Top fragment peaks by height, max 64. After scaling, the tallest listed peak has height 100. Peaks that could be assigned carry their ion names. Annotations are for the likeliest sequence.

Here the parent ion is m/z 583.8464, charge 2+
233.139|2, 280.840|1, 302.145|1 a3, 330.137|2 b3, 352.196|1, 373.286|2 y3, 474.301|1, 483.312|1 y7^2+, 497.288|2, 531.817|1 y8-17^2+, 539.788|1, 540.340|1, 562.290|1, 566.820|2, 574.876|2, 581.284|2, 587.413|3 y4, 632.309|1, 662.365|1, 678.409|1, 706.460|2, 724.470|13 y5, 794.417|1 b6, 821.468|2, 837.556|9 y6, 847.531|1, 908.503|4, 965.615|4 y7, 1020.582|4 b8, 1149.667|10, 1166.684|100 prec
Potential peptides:
- SNQIHK[+86.0368]LLK [90%]
Calculated mass: 1165.6819 Da | Backbone bonds with an ion: 6 of 8 | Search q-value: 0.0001 | Taxon: Mus musculus | Observed mass: 1165.678 Da | Order not shown by the fragments: S1-N2

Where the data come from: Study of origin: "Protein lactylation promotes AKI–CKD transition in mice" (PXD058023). The sample material stems from Mus musculus. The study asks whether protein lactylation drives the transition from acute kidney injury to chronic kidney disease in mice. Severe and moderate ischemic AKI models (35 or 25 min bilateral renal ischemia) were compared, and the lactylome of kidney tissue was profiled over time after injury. The sample: material: kidney. Digested with trypsin. Note that the instrument was timsTOF Pro. These are deconvoluted peaks, so an ion of higher charge, the precursor included, can appear at its 1+ m/z.